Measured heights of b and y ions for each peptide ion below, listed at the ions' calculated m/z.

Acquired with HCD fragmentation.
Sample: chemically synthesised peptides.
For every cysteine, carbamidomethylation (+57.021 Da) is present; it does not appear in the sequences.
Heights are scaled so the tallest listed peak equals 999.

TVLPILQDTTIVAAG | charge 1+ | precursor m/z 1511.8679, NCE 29
201.123 80 b2
314.207 218 b3
411.260 253 b4
524.344 482 b5
637.428 620 b6
765.487 379 b7
880.514 333 b8
981.562 999 b9
1082.609 344 b10
1195.693 321 b11
1294.762 230 b12

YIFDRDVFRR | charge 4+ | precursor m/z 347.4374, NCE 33
166.114 20 y2 2+
175.119 839 y1
239.648 90 y3 2+
277.155 10 b2
283.500 240 y6 3+
289.182 999 y4 2+
321.842 230 y7 3+
331.220 30 y2
346.696 220 y5 2+
370.865 519 y8 3+
408.560 290 y9 3+
424.746 40 y6 2+
482.260 30 y7 2+
555.794 110 y8 2+
577.357 30 y4
692.384 30 y5

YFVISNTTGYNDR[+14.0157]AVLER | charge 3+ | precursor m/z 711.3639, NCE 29
175.119 50 y1
311.139 549 b2
379.238 40 y6 2+
410.207 210 b3
417.246 10 y3
523.292 20 b4
575.304 10 y9 2+
603.815 40 y10 2+
654.339 90 y11 2+
704.863 100 y12 2+
757.468 30 y6
761.884 190 y13 2+
805.400 999 y14 2+
861.942 849 y15 2+
911.476 699 y16 2+
985.010 60 y17 2+

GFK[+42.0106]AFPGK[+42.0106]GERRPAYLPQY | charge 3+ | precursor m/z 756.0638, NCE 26
182.081 190 y1
205.097 130 b2
375.203 819 b3
407.193 170 y3
446.240 220 b4
593.308 80 b5
747.382 150 b7
837.442 519 y14 2+
910.976 559 y15 2+
917.488 110 b8
930.499 230 b16 2+
946.494 999 y16 2+
1031.547 300 y17 2+
1043.055 170 b18 2+
1415.754 80 b12

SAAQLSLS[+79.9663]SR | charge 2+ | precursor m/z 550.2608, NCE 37
159.076 999 b2
175.119 410 y1
230.114 300 b3
262.151 300 y2
358.172 140 b4
629.265 170 y5
742.349 140 y6

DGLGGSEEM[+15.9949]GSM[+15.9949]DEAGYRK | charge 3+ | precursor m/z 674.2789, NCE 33
147.113 47 y1
173.056 247 b2
262.153 12 y4 2+
286.140 247 b3
297.672 24 y5 2+
303.214 118 y2
343.161 82 b4
400.183 24 b5
466.277 59 y3
493.224 24 y8 2+
523.299 329 y4
536.740 47 y9 2+
565.251 106 y10 2+
594.336 364 y5
638.768 188 y11 2+
703.290 176 y12 2+
723.378 364 y6
767.811 118 y13 2+
811.327 129 y14 2+
838.405 235 y7
839.838 247 y15 2+
868.349 999 y16 2+
924.891 24 y17 2+
985.441 94 y8
1072.473 82 y9
1129.494 259 y10
1276.530 71 y11
1405.572 35 y12

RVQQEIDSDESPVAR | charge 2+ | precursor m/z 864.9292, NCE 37
175.119 723 y1
246.156 103 y2
256.177 69 b2
384.235 103 b3
442.277 207 y4
512.294 138 b4
529.309 551 y5
641.337 276 b5
658.352 896 y6
692.821 34 b12 2+
754.421 207 b6
773.379 34 y7
860.411 896 y8
869.448 999 b7
956.480 69 b8
975.438 207 y9
1071.506 827 b9
1088.522 172 y10
1200.549 344 b10
1217.564 103 y11
1287.581 310 b11
1345.623 69 y12
1473.682 69 y13
1483.702 69 b13
1554.740 103 b14
1572.750 138 y14

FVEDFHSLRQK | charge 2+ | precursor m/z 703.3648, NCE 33
147.113 90 y1
247.144 749 b2
275.171 80 y2
376.187 90 b3
384.727 230 y6 2+
431.272 230 y3
458.262 360 y7 2+
491.214 310 b4
515.775 260 y8 2+
544.357 250 y4
566.283 110 b9 2+
580.296 719 y9 2+
629.831 440 y10 2+
631.389 999 y5
638.282 60 b5
768.448 889 y6
775.341 170 b6
862.373 70 b7
915.516 529 y7
975.457 30 b8
1030.543 420 y8
1131.558 70 b9
1159.585 799 y9
1258.654 40 y10
1259.617 40 b10

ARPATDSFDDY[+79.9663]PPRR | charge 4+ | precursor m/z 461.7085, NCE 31
175.119 360 y1
228.146 200 b2
263.166 949 y4 2+
384.681 689 y5 2+
396.235 260 b4
428.273 60 y3
442.195 340 y6 2+
497.283 160 b5
499.708 999 y7 2+
525.326 350 y4
573.242 310 y8 2+
612.310 500 b6
616.758 160 y9 2+
699.342 340 b7

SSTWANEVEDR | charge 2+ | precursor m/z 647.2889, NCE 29
175.071 60 b2
175.119 140 y1
276.119 40 b3
290.146 120 y2
419.188 180 y3
462.198 30 b4
509.733 110 y8 2+
518.257 250 y4
533.235 30 b5
560.257 60 y9 2+
647.299 270 y5
761.342 679 y6
776.321 20 b7
832.380 999 y7
1018.459 370 y8
1119.506 80 y9

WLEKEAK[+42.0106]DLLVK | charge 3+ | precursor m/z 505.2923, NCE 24
147.113 90 y1
246.181 50 y2
300.171 100 b2
359.265 40 y3
379.198 10 b6 2+
379.245 20 y6 2+
414.763 30 y7 2+
464.250 20 b7 2+
472.349 60 y4
479.284 10 y8 2+
521.764 20 b8 2+
543.332 130 y9 2+
578.306 20 b9 2+
587.376 140 y5
607.853 929 y10 2+
664.395 999 y11 2+
757.482 40 y6
828.519 60 y7
957.562 70 y8
1085.656 10 y9
1155.604 10 b9

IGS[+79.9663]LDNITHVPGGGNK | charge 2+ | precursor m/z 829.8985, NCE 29
147.113 30 y1
261.156 30 y2
318.177 30 y3
338.111 20 b3
375.199 20 y4
432.220 50 y5
529.273 999 y6
547.291 40 y11 2+
566.222 30 b5
604.805 20 y12 2+
628.341 170 y7
661.347 80 y13 2+
744.846 30 y14 2+
765.400 110 y8
866.448 240 y9
979.532 40 y10
1031.456 30 b9
1093.575 60 y11
1130.524 90 b10
1208.602 60 y12

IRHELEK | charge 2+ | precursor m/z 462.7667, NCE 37
147.113 999 y1
268.651 310 b4 2+
270.192 110 b2
276.155 240 y2
325.193 100 b5 2+
389.714 80 b6 2+
407.251 210 b3
536.294 899 b4
649.378 310 b5
655.341 60 y5
778.421 220 b6